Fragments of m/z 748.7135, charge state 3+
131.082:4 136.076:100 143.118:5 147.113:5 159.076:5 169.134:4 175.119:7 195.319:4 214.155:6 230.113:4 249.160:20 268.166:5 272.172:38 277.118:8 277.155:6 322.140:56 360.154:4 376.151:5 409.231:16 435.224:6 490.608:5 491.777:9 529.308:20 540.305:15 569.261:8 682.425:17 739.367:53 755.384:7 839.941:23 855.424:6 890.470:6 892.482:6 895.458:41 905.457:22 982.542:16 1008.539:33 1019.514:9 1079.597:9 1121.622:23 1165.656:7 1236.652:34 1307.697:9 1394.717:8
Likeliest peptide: SAYLMGLNSADLLK(fo)GLC(cam)HPR (0.90)
Modifications: formylation on K14 and carbamidomethylation on C17; Calculated monoisotopic mass: 2243.1191 Da; Explained intensity: 74%
Identified fragments: 131.082 [a(2)]; 136.076 [imm(Y)]; 159.076 [b(2)]; 175.119 [y(1)]; 249.160 [internal YL-CO]; 272.172 [y(2)]; 277.155 [internal YL]; 322.140 [b(3)]; 409.231 [y(3)]; 435.224 [b(4)]; 569.261 [y(4)]; 739.367 [y(6)]; 839.941 [y(15)++]; 895.458 [y(7)]; 905.457 [y(16)++]; 1008.539 [y(8)]; 1121.622 [y(9)]; 1236.652 [y(10)]; 1307.697 [y(11)]; 1394.717 [y(12)]

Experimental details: Origin (species): Mus musculus. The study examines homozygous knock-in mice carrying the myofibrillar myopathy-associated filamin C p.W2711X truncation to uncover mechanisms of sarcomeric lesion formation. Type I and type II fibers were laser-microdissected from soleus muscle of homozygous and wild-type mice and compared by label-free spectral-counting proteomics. Sample details: material: soleus muscle fiber sarcoplasm, laser-microdissected; extract: tryptic digest. Cleaved with trypsin. The measurements were made on Q Exactive.